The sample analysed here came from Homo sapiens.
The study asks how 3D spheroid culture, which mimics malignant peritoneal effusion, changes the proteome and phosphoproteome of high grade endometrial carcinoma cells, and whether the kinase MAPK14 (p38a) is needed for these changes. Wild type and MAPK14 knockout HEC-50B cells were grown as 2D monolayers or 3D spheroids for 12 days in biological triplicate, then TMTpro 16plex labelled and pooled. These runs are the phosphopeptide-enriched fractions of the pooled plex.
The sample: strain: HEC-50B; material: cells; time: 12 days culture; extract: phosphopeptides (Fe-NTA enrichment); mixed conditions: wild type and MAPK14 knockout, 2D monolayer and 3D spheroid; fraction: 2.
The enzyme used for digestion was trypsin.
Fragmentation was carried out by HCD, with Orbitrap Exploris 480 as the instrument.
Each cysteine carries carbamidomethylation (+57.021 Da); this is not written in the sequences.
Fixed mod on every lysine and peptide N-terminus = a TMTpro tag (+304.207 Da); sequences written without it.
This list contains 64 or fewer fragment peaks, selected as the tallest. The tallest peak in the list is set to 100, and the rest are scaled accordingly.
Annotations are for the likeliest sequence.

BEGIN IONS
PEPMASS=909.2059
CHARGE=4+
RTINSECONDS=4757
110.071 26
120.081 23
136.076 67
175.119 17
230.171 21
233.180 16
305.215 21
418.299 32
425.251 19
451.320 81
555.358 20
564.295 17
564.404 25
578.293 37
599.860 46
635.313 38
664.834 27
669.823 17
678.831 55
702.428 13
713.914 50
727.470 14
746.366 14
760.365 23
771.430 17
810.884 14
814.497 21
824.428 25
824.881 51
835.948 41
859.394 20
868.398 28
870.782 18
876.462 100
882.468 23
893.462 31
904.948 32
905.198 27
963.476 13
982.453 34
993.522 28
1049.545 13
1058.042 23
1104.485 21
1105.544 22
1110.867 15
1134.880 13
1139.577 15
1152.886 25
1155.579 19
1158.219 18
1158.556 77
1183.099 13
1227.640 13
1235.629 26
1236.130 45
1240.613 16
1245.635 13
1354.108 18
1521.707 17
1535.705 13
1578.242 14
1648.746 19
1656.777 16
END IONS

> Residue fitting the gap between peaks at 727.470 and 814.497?
The spacing of 87.027 matches serine (S), whose residue mass is 87.032.

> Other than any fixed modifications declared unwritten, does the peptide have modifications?
No, there is none to report.

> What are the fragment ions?
451.320 (y1 +K); 564.404 (y2 +I); 727.470 (y3 +Y); 814.497 (y4 +S); 599.860 (y7 2+ +RDL); 713.914 (y9 2+ +LD); 771.430 (y10 2+ +D); 835.948 (y11 2+ +E); 893.462 (y12 2+ +D); 993.522 (y14 2+ +SL); 1058.042 (y15 2+ +E); 1139.577 (y16 2+ +Y); 1183.099 (y17 2+ +S); 1155.579 (b6); 578.293 (b6 2+); 635.313 (b7 2+ +N); 678.831 (b8 2+ +S); 760.365 (b9 2+ +Y); 1648.746 (b10 +E); 824.881 (b10 2+); 868.398 (b11 2+ +S); 982.453 (b13 2+ +LD); 1104.485 (b15 2+ +ED); 1354.108 (b19 2+); 1535.705 (b22 2+ +LSY); 1521.707 (y22-H2O 2+); 1578.242 (y23-H2O 2+); 669.823 (b8-H2O 2+); 859.394 (b11-H2O 2+); 904.948 (p-NH3 4+); 136.076 (immonium Y); 305.215 (whole tag); 905.198 (p-NH3 4+ 13C)

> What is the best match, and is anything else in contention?
RIECYENSYESLDEDLDRDLSYIK
Conf.: 98%

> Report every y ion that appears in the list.
y1, y2, y3, y4, y7, y9, y10, y11, y12, y14, y15, y16 and y17.

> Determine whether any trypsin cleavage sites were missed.
It contains 2, located after R1 and R18.

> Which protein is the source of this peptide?
6-phosphofructo-2-kinase/fructose-2,6-bisphosphatase 4 (PFKFB4, Q16877), residues 194 to 217.